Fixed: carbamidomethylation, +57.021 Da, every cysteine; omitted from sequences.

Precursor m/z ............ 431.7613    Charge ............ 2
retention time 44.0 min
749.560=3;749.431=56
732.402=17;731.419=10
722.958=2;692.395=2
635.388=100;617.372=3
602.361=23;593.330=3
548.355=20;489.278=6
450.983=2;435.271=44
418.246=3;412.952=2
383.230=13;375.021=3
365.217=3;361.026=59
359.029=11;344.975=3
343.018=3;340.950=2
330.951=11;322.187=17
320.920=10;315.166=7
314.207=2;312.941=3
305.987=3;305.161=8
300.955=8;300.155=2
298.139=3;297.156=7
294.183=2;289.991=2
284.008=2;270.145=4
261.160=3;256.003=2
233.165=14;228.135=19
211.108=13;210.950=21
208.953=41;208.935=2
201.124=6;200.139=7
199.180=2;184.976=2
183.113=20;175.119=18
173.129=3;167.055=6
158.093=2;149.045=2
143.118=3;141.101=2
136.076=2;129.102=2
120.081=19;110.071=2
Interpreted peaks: y1 at 175.119, y2 at 322.187, y3 at 435.271, y4 at 548.355, y5 at 635.388, y6 at 749.431, b2 at 228.135, b3 at 315.166, y1-NH3 at 158.093, y2-NH3 at 305.161, y3-NH3 at 418.246, y5-H2O at 617.372, y6-H2O at 731.419, y6-NH3 at 732.402, b2-NH3 at 211.108, b3-H2O at 297.156, b3-NH3 at 298.139, a2 at 200.139, int SL-CO at 173.129, int SL-H2O at 183.113, int SL at 201.124, int LF-CO at 233.165, int LF at 261.160, int SLL at 314.207, imm(F) at 120.081
Call: LNSLLFR
Probability correct: 0.99
Elemental formula: C40H67N11O10
Precursor mass error: +0.9 ppm
Organism: Homo sapiens

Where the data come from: Sample organism: Homo sapiens. The peptides come from proteins digested with trypsin. The spectra were recorded with HCD fragmentation.